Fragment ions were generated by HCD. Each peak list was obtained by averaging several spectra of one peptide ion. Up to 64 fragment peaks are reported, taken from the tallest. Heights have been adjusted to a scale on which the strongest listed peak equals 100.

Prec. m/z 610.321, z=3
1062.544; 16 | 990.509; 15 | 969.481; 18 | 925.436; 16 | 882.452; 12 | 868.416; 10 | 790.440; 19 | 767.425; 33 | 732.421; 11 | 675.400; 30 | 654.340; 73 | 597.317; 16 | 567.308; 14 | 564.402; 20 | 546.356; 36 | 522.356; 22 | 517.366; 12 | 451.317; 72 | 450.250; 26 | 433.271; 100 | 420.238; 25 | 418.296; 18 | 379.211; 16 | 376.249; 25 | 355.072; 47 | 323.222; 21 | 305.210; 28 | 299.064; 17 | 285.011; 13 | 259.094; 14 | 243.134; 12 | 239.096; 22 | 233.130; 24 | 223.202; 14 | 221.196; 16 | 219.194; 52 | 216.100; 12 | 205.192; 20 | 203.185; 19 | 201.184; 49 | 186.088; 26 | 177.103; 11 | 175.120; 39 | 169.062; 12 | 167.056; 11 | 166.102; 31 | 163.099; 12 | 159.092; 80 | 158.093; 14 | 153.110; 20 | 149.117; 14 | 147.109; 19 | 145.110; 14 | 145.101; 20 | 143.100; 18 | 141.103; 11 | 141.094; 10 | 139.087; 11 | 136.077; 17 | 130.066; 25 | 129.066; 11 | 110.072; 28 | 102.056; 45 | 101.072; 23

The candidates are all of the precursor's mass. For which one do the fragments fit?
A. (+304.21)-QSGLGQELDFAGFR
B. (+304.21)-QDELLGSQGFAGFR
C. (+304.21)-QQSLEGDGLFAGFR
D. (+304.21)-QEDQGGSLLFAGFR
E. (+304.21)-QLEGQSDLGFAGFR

Candidate E.

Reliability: secure, 99%
Fragment assignments: y1 175.120 | y3 379.211 | y4 450.250 | y5 597.317 | y6 654.340 | y7 767.425 | y8 882.452 | y9 969.481 | b1 433.271 | b2 546.356 | b3 675.400 | b4 732.421 | b7 1062.544 | y1-NH3 158.093 | imm Q 101.072 | imm E 102.056 | tag ion 305.210